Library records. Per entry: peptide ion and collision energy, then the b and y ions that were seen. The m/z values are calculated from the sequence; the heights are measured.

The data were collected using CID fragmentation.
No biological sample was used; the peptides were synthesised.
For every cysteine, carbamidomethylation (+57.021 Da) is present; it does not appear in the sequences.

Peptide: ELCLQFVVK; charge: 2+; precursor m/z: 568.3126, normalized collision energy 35
243.134(56) <b2>
246.181(357) <y2>
310.692(4) <y5++>
345.250(221) <y3>
367.234(5) <y6++>
403.165(76) <b3>
447.249(513) <y7++>
492.318(999) <y4>
503.791(30) <y8++>
516.249(47) <b4>
620.377(955) <y5>
644.307(50) <b5>
733.461(500) <y6>
791.376(30) <b6>
890.444(59) <b7>
893.491(354) <y7>
989.512(115) <b8>

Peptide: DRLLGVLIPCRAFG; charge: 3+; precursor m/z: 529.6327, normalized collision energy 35
193.113(1) <b3++>
223.108(11) <y2>
272.135(1) <b2>
278.166(1) <b5++>
294.145(2) <y3>
327.700(5) <b6++>
354.168(697) <y6++>
384.242(202) <b7++>
410.710(76) <y7++>
440.784(999) <b8++>
450.246(9) <y4>
467.252(17) <y8++>
489.311(13) <b9++>
498.303(14) <b4>
516.787(6) <y9++>
545.297(1) <y10++>
555.325(4) <b5>
569.326(3) <b10++>
610.277(15) <y5>
647.377(27) <b11++>
654.393(38) <b6>
658.381(2) <y12++>
682.895(56) <b12++>
707.329(828) <y6>
736.432(1) <y13++>
756.429(15) <b13++>
767.477(323) <b7>
820.413(26) <y7>
880.561(227) <b8>
933.497(2) <y8>

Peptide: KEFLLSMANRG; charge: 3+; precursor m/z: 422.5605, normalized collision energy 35
203.110(8) <b3++>
209.114(60) <y4++>
232.140(16) <y2>
258.145(8) <b2>
274.634(375) <y5++>
316.194(159) <b5++>
318.150(801) <y6++>
346.183(453) <y3>
359.710(283) <b6++>
374.692(64) <y7++>
405.213(101) <b3>
417.220(999) <y4>
425.231(6) <b7++>
431.234(8) <y8++>
460.749(276) <b8++>
504.768(31) <y9++>
517.771(20) <b9++>
518.297(341) <b4>
548.261(301) <y5>
569.290(17) <y10++>
595.821(36) <b10++>
631.381(563) <b5>
635.293(269) <y6>
718.413(462) <b6>
748.377(6) <y7>
849.454(58) <b7>
861.461(1) <y8>
920.491(1) <b8>

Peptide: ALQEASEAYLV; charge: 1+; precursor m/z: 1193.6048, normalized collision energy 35
394.234(1) <y3>
442.230(15) <b4>
465.271(1) <y4>
513.267(25) <b5>
594.313(1) <y5>
600.299(14) <b6>
681.345(12) <y6>
729.341(49) <b7>
752.383(5) <y7>
800.378(218) <b8>
881.425(4) <y8>
963.442(790) <b9>
1009.484(10) <y9>
1076.526(999) <b10>
1122.568(1) <y10>

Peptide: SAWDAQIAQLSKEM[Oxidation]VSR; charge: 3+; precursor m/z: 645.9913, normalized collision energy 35
181.113(1) <y3++>
262.151(13) <y2>
319.152(4) <y5++>
345.156(36) <b3>
361.219(11) <y3>
383.200(36) <y6++>
426.716(14) <y7++>
460.183(34) <b4>
483.258(34) <y8++>
508.255(16) <y4>
531.220(43) <b5>
547.287(53) <y9++>
582.806(76) <y10++>
637.297(205) <y5>
639.348(163) <y11++>
650.338(1) <b12++>
659.278(24) <b6>
703.377(153) <y12++>
714.859(23) <b13++>
738.896(230) <y13++>
765.392(15) <y6>
772.362(42) <b7>
788.377(24) <b14++>
796.409(470) <y14++>
837.911(34) <b15++>
843.400(22) <b8>
852.424(12) <y7>
881.427(42) <b16++>
889.449(999) <y15++>
924.967(7) <y16++>
965.508(20) <y8>
971.458(11) <b9>
1084.542(5) <b10>
1171.574(13) <b11>
1277.688(1) <y11>

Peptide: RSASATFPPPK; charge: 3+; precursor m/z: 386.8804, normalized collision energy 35
147.113(22) <y1>
158.092(2) <b3++>
171.113(20) <y3++>
201.608(4) <b4++>
219.639(271) <y4++>
237.127(5) <b5++>
244.140(18) <b2>
244.166(18) <y2>
287.651(104) <b6++>
293.173(131) <y5++>
315.178(11) <b3>
341.218(103) <y3>
343.697(122) <y6++>
361.185(214) <b7++>
379.216(17) <y7++>
402.210(25) <b4>
409.711(47) <b8++>
438.271(999) <y4>
458.238(40) <b9++>
458.250(40) <y9++>
473.247(124) <b5>
506.764(34) <b10++>
574.294(139) <b6>
585.340(103) <y5>
686.387(17) <y6>
721.363(64) <b7>
757.424(1) <y7>
844.456(1) <y8>
915.468(1) <b9>
915.493(1) <y9>

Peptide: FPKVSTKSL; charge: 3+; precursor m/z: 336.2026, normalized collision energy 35
132.102(8) <y1>
174.118(1) <y3++>
187.115(1) <b3++>
219.134(13) <y2>
224.642(4) <y4++>
236.650(13) <b4++>
245.128(9) <b2>
268.158(15) <y5++>
280.166(19) <b5++>
317.692(6) <y6++>
330.689(1) <b6++>
347.229(16) <y3>
373.223(29) <b3>
381.740(41) <y7++>
394.737(36) <b7++>
430.266(999) <y8++>
438.253(36) <b8++>
448.277(35) <y4>
472.292(15) <b4>
535.309(34) <y5>
559.324(2) <b5>
634.377(32) <y6>
660.372(2) <b6>
762.472(1) <y7>
788.466(1) <b7>

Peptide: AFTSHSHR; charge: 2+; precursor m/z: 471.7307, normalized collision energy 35
175.119(227) <y1>
219.113(170) <b2>
268.638(136) <y4++>
312.154(306) <y5++>
312.178(306) <y2>
316.145(10) <b6++>
320.160(124) <b3>
362.678(999) <y6++>
384.675(9) <b7++>
399.210(417) <y3>
407.193(23) <b4>
436.212(297) <y7++>
536.269(315) <y4>
544.251(112) <b5>
623.301(432) <y5>
631.283(95) <b6>
724.349(576) <y6>
768.342(181) <b7>
871.417(6) <y7>

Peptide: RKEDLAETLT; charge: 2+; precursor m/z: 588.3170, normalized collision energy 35
233.150(11) <y2>
285.203(5) <b2>
321.682(3) <b5++>
334.197(11) <y3>
357.201(9) <b6++>
414.246(48) <b3>
421.722(69) <b7++>
463.240(176) <y4>
472.246(180) <b8++>
528.788(999) <b9++>
534.277(7) <y5>
642.357(48) <b5>
647.361(22) <y6>
713.394(66) <b6>
762.388(2) <y7>
842.437(168) <b7>
891.431(3) <y8>
943.484(62) <b8>
1056.568(43) <b9>

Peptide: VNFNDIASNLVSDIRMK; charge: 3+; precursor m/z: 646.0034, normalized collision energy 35
214.119(56) <b2>
274.173(8) <y4++>
278.153(1) <y2>
331.686(2) <y5++>
361.187(26) <b3>
375.202(8) <y6++>
424.737(4) <y7++>
434.254(7) <y3>
475.230(11) <b4>
481.279(4) <y8++>
538.300(11) <y9++>
547.338(20) <y4>
581.816(40) <y10++>
590.257(24) <b5>
617.335(184) <y11++>
662.365(6) <y5>
673.877(81) <y12++>
703.341(12) <b6>
731.390(188) <y13++>
749.397(26) <y6>
774.378(14) <b7>
788.412(302) <y14++>
829.928(16) <b15++>
848.466(10) <y7>
861.946(999) <y15++>
895.449(8) <b16++>
918.967(242) <y16++>
961.550(3) <y8>
975.453(3) <b9>
1075.593(1) <y9>
1088.537(4) <b10>
1162.625(1) <y10>
1187.605(1) <b11>
1233.662(1) <y11>
1274.638(1) <b12>
1346.746(1) <y12>
1389.664(1) <b13>
1461.773(1) <y13>
1502.749(1) <b14>

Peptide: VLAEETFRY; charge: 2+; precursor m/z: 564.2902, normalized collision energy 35
182.081(61) <y1>
213.160(295) <b2>
284.197(99) <b3>
293.653(1) <y4++>
338.182(90) <y2>
358.174(3) <y5++>
413.239(107) <b4>
422.695(2) <y6++>
458.214(76) <y7++>
473.753(589) <b8++>
485.251(156) <y3>
514.756(65) <y8++>
542.282(118) <b5>
586.298(222) <y4>
643.330(61) <b6>
715.341(266) <y5>
790.398(32) <b7>
844.384(258) <y6>
915.421(999) <y7>
946.499(204) <b8>
1028.505(33) <y8>

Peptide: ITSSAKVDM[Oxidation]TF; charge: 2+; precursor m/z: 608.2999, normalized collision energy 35
215.139(512) <b2>
267.134(253) <y2>
294.671(8) <b6++>
302.171(4) <b3>
344.205(30) <b7++>
389.203(81) <b4>
414.169(138) <y3>
414.202(138) <y7++>
460.240(173) <b5>
475.237(138) <b9++>
501.234(470) <y9++>
525.760(602) <b10++>
529.196(115) <y4>
551.758(257) <y10++>
588.335(198) <b6>
628.265(78) <y5>
687.404(186) <b7>
756.360(228) <y6>
802.430(151) <b8>
827.397(294) <y7>
914.429(180) <y8>
949.466(363) <b9>
1001.461(999) <y9>
1050.514(149) <b10>
1102.509(74) <y10>

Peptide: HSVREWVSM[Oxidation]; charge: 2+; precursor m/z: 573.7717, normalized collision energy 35
166.053(59) <y1>
225.098(193) <b2>
253.085(563) <y2>
305.159(2) <b5++>
324.167(26) <b3>
352.154(109) <y3>
398.198(115) <b6++>
412.192(14) <y6++>
447.733(574) <b7++>
480.268(82) <b4>
491.249(641) <b8++>
505.242(18) <y8++>
538.233(83) <y4>
609.310(149) <b5>
667.276(20) <y5>
795.390(270) <b6>
823.377(135) <y6>
894.458(999) <b7>
922.445(343) <y7>
981.490(230) <b8>
1009.477(484) <y8>

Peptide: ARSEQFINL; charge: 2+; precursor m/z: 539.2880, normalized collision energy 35
222.614(1) <b4++>
228.146(101) <b2>
246.145(435) <y2>
286.643(1) <b5++>
315.178(3) <b3>
359.229(78) <y3>
360.177(41) <b6++>
444.220(35) <b4>
473.741(480) <b8++>
503.769(3) <y8++>
506.297(88) <y4>
572.279(150) <b5>
634.356(16) <y5>
719.347(219) <b6>
763.398(2) <y6>
832.431(999) <b7>
850.430(24) <y7>
946.474(102) <b8>
1006.532(1) <y8>